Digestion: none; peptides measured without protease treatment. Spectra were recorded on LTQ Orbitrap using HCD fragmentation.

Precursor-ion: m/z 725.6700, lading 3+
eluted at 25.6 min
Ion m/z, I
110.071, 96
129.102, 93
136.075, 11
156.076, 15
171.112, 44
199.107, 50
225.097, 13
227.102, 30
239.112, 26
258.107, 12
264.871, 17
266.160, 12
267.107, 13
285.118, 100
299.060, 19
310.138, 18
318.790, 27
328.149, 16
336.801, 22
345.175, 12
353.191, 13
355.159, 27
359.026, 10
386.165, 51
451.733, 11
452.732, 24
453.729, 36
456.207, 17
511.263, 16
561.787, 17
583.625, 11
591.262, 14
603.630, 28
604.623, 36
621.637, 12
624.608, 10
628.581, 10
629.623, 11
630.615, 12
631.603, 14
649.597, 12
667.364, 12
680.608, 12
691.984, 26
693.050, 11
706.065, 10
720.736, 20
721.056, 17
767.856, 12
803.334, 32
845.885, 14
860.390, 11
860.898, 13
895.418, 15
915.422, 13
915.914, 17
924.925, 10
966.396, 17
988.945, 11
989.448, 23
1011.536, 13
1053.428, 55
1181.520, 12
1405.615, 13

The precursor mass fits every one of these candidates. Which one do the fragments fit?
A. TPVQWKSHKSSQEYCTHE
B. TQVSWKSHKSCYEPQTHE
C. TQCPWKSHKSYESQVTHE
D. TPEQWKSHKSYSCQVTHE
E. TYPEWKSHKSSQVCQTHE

Best fit: D
b and y ions matched to peaks: 5 for A, 3 for B, 4 for C, 16 for D and 3 for E.

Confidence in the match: 0.99
Peaks accounted for: [(285.118, "y2"), (110.071, "H immonium"), (1053.428, "y9"), (386.165, "y3"), (199.107, "b2"), (171.112, "a2"), (803.334, "y7"), (227.102, "internal PE"), (355.159, "internal PEQ"), (239.112, "internal TH"), (691.984, "y17³⁺"), (989.448, "y16²⁺ isotope"), (310.138, "b3-H2O"), (456.207, "b4"), (915.914, "y15-NH3²⁺"), (561.787, "b9²⁺"), (966.396, "y8"), (328.149, "b3"), (895.418, "b15²⁺"), (845.885, "b14²⁺"), (591.262, "y10²⁺"), (267.107, "y2-H2O"), (860.898, "y14²⁺ isotope"), (353.191, "internal KSH"), (1405.615, "y12"), (915.422, "y15-H2O²⁺"), (225.097, "internal SH"), (1181.520, "y10"), (258.107, "internal EQ"), (266.160, "internal HK"), (136.075, "Y immonium"), (988.945, "y16²⁺"), (860.390, "y14²⁺")]